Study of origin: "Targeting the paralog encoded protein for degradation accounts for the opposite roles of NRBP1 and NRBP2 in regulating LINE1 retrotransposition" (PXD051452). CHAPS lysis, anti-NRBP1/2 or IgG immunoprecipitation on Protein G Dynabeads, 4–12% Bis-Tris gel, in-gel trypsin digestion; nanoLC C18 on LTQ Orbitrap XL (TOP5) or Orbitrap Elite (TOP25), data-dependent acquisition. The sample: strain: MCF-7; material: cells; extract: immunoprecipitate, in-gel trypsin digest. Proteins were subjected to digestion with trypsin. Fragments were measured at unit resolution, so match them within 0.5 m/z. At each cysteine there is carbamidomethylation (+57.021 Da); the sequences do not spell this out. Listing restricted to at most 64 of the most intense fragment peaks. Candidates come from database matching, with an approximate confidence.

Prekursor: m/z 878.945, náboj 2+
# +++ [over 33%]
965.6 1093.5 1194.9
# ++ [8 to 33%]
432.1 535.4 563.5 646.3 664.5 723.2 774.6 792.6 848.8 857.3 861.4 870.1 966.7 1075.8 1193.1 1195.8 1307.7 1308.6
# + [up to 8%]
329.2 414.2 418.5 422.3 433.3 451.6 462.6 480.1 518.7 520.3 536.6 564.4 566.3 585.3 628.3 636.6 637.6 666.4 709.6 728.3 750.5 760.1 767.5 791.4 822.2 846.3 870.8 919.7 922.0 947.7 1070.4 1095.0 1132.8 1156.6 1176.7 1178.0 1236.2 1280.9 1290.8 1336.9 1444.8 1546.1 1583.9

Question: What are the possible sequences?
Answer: GGPTHLTKPTTTSSSER [99%]

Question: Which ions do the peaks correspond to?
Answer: y9 965.6; y11 1194.9; y10 1093.5; y9 13C 966.7; b6 563.5; precursor-18^2+ 870.1; b7 664.5; y12 1307.7; b7-18 646.3; y13^2+ 723.2; a6 535.4; b8-18 774.6; y10-18 1075.8; y11 13C 1195.8; b12 1193.1; b5-18 432.1; y12 13C 1308.6; b8 792.6; a5 422.3; y11-18 1176.7; y15^2+ 822.2; a7 636.6; b6 13C 564.4; y9-18 947.7; y13 1444.8; y12-17 1290.8; y6 666.4; y7-17 750.5; y7 767.5; y14 1546.1

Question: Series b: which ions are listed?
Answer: b6, b7, b8 and b12.